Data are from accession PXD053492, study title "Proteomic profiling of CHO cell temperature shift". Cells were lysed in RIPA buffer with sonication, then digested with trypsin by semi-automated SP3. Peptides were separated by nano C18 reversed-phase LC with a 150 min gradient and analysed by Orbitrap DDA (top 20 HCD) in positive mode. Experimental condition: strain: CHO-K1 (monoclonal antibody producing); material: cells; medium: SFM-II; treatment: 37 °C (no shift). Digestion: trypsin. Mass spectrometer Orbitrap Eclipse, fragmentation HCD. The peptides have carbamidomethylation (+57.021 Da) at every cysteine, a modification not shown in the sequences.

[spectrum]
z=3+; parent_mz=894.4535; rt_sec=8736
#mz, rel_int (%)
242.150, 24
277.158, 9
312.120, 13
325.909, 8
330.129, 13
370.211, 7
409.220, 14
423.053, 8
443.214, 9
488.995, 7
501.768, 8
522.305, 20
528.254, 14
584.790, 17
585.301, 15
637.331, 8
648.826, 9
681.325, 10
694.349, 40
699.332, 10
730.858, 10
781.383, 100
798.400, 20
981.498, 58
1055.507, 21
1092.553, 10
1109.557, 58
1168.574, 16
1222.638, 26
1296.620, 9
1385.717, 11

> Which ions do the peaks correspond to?
242.150  IQ internal
312.120  b3-H2O
330.129  b3
370.211  IQQ internal
409.220  y3
443.214  b4
522.305  y4
637.331  y5
681.325  b6-H2O
694.349  y6
699.332  b6
781.383  y7
798.400  b7
981.498  y9
1055.507  b10
1109.557  y10
1168.574  b11
1222.638  y11
1385.717  y12

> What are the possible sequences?
EEAIQQVADALQYLQSISGDIFSR - 99%

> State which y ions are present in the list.
y3, y4, y5, y6, y7, y9, y10, y11 and y12.

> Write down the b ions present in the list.
b3, b4, b6, b7, b10 and b11.

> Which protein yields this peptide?
Putative WAS protein family-like protein (H671_2g6907, A0A061IDF0), residues 140 to 163 (not unique: other genes encoding it, 1).

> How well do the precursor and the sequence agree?
Expected m/z 894.4521; deviation +1.6 ppm.